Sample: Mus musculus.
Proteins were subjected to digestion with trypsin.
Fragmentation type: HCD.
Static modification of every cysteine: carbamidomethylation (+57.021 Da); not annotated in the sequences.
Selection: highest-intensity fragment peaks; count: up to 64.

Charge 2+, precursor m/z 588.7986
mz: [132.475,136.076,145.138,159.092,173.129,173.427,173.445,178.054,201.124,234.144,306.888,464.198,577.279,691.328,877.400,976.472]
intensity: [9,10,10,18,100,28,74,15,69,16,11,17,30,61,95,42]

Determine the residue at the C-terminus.
Lysine [K].

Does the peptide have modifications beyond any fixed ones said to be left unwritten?
Modifications to report: none.

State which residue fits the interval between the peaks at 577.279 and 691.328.
The residue mass of asparagine (N) is 114.043, which matches the gap of 114.049.

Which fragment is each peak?
y2 234.144; y4 464.198; y5 577.279; y6 691.328; y7 877.400; y8 976.472; b2 201.124; a2 173.129; Imm-W 159.092

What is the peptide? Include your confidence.
1. SLVWNLDDSK, probability 99%

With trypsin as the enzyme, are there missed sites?
Zero missed sites.